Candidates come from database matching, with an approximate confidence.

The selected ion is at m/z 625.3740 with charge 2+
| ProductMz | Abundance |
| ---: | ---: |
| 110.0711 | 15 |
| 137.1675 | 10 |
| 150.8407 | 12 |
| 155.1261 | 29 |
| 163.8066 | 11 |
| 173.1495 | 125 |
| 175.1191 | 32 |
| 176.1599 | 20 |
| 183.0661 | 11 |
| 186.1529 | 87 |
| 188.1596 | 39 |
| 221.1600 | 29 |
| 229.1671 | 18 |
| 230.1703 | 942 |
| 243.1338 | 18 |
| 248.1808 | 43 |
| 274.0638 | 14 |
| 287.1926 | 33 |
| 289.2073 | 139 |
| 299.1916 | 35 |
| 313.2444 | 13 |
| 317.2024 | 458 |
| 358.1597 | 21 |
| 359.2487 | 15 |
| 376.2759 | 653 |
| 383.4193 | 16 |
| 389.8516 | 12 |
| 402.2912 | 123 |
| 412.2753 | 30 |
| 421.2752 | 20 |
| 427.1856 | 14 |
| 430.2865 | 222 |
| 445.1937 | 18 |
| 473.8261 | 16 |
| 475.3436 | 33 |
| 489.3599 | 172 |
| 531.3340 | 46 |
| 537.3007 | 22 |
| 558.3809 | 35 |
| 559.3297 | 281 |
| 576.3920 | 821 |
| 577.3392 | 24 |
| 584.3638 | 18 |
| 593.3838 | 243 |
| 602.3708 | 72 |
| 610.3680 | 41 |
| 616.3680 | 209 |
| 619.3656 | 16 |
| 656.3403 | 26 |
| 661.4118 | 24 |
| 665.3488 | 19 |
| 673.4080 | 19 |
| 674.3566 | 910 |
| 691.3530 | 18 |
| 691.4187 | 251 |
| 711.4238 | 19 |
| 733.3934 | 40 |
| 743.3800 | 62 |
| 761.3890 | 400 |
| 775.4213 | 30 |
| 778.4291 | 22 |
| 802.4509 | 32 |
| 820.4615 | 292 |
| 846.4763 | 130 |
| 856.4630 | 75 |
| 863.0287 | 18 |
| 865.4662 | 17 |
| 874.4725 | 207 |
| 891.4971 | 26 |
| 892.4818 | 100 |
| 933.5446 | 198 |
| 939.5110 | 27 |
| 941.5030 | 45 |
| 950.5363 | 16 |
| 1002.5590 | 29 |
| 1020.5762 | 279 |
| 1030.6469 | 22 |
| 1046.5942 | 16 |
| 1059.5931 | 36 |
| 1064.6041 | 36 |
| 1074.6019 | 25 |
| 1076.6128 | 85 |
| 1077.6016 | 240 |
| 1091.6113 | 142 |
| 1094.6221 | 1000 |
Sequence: [+229.1629]-SIEDSIK[+229.1629]
Estimated confidence: very strong, 99%
Modified residues: a TMT 6/10/11-plex tag on the N-terminus and a TMT 6/10/11-plex tag on K7
Calculated monoisotopic mass: 1248.7331 Da
Precursor mass error: +0.3 ppm
Intensity explained: 67%
Cleavages seen: 6 of 6
Residues the ladder does not order: none
Matched peaks: {"tag ion": 230.1703, "b4+": 674.3566, "y3+": 576.3920, "y1+": 376.2759, "b1+": 317.2024, "b5+": 761.3890, "y5+": 820.4615, "b3+": 559.3297, "y4+": 691.4187, "b2+": 430.2865, "precursor-H2O++": 616.3680, "b6+": 874.4725, "y6+": 933.5446, "y2+": 489.3599, "a1+": 289.2073, "a6+": 846.4763, "a2+": 402.2912, "b6-H2O+": 856.4630, "b5-H2O+": 743.3800, "a3+": 531.3340, "a5+": 733.3934, "y3-H2O+": 558.3809, "y5-H2O+": 802.4509, "b2-H2O+": 412.2753, "b4-H2O+": 656.3403, "int(IED)": 358.1597, "y4-H2O+": 673.4080, "int(IEDS)": 445.1937, "int(IE)": 243.1338, "y1-NH3+": 359.2487}

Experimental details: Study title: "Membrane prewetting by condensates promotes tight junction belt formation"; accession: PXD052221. organism=Canis lupus familiaris. Sample details: strain: MDCK-II. Digestion was done with trypsin. Instrument for these spectra: Orbitrap Fusion Lumos.